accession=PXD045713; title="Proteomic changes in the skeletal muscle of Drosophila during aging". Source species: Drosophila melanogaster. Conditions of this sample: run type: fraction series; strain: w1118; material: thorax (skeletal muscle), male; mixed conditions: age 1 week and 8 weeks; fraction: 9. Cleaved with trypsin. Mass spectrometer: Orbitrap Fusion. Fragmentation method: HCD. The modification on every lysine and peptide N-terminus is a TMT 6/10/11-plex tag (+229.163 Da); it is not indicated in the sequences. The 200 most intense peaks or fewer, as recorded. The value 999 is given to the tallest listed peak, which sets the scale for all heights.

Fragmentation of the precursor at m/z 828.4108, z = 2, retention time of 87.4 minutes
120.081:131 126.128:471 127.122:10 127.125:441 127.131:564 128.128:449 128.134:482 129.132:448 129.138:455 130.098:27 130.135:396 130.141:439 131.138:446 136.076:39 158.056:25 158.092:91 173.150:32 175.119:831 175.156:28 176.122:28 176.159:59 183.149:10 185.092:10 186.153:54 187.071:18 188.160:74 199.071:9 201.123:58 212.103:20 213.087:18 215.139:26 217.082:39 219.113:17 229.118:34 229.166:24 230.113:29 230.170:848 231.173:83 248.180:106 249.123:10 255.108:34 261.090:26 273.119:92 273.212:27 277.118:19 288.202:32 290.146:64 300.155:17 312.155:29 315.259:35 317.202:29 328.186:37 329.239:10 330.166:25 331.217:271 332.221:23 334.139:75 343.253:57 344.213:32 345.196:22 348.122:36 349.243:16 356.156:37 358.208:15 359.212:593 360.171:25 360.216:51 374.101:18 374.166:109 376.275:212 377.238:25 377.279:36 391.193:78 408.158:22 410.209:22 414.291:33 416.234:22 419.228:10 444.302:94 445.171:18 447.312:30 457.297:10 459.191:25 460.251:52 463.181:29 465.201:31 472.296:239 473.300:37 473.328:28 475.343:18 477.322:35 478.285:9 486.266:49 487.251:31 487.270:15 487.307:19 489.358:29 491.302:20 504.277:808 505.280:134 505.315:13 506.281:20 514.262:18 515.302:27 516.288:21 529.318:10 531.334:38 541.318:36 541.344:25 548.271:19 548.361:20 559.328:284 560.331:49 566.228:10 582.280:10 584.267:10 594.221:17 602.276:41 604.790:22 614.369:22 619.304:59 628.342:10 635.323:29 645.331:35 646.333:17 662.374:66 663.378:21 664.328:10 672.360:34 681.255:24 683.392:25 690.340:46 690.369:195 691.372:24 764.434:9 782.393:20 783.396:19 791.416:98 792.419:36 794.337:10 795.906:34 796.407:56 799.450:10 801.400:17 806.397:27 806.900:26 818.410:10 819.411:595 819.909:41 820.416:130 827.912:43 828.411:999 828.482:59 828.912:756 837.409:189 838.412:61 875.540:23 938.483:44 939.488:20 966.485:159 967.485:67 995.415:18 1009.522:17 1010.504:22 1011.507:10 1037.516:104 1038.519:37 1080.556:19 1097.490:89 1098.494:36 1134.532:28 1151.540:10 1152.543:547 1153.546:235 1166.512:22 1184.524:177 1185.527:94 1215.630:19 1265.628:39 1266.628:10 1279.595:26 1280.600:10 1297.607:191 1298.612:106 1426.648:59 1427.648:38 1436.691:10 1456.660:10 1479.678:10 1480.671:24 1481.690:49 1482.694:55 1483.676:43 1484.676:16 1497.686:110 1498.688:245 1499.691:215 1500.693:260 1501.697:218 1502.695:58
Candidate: ELSMEFADITDR
Estimated probability: 99%
Alternatives: none found
Formula: C68[13C]4H115N16[15N]O25S
Monoisotopic mass: 1654.8075 Da
Error: -0.3 ppm
Matched intensity: 80%
Bond coverage: 11 of 11
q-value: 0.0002
Taxon: Drosophila melanogaster
Precursor neutral mass: 1654.807 Da
Residues the ladder does not order: none
Peak annotations: 175.12 = y1 | 290.15 = y2 | 391.19 = y3 | 504.28 = y4 | 619.30 = y5 | 690.34 = y6 | 837.41 = y7 | 1097.49 = y9 | 1184.52 = y10 | 1297.61 = y11 | 359.21 = b1 | 472.30 = b2 | 559.33 = b3 | 690.37 = b4 | 819.41 = b5 | 966.49 = b6 | 1037.52 = b7 | 1152.54 = b8 | 1265.63 = b9 | 1481.69 = b11 | 158.09 = y1-NH3 | 273.12 = y2-NH3 | 374.17 = y3-NH3 | 486.27 = y4-H2O | 487.25 = y4-NH3 | 602.28 = y5-NH3 | 1166.51 = y10-H2O | 1279.60 = y11-H2O | 541.32 = b3-H2O | 672.36 = b4-H2O | 801.40 = b5-H2O | 1134.53 = b8-H2O | 331.22 = a1 | 444.30 = a2 | 531.33 = a3 | 662.37 = a4 | 791.42 = a5 | 938.48 = a6 | 1009.52 = a7 | 828.41 = parent²⁺ | 187.07 = AD internal | 199.07 = TD-H2O internal | 201.12 = LS internal | 215.14 = IT internal | 217.08 = TD internal | 219.11 = FA internal | 229.12 = DI internal | 249.12 = EF-CO internal | 261.09 = ME internal | 277.12 = EF internal | 300.16 = ADI internal | 312.16 = DIT-H2O internal | 330.17 = DIT internal | 334.14 = FAD internal | 348.12 = SME internal | 408.16 = MEF internal | 463.18 = EFAD internal | 120.08 = F immonium | 230.17 = intact tag | 126.13 = tag reporter | 127.12 = tag reporter | 127.13 = tag reporter | 127.13 = tag reporter | 128.13 = tag reporter | 128.13 = tag reporter | 129.13 = tag reporter | 129.14 = tag reporter | 130.14 = tag reporter | 130.14 = tag reporter | 131.14 = tag reporter | 176.12 = y1 iso1 | 231.17 = intact tag iso1 | 332.22 = a1 iso1 | 360.22 = b1 iso1 | 473.30 = b2 iso1 | 487.27 = y4-H2O iso1 | 505.28 = y4 iso1 | 560.33 = b3 iso1 | 663.38 = a4 iso1 | 691.37 = b4 iso1 | 792.42 = a5 iso1 | 820.42 = b5 iso1 | 828.91 = parent²⁺ iso1 | 838.41 = y7 iso1 | 939.49 = a6 iso1 | 967.49 = b6 iso1 | 1038.52 = b7 iso1 | 1098.49 = y9 iso1 | 1153.55 = b8 iso1 | 1185.53 = y10 iso1 | 1266.63 = b9 iso1 | 1280.60 = y11-H2O iso1 | 1298.61 = y11 iso1 | 1482.69 = b11 iso1
Probably mixed in: FEEFIDEGVGAGR (2+), giving 506.28 = b2 | 516.29 = y6 | 635.32 = b3 | 645.33 = y7 | 782.39 = b4 | 1010.50 = b6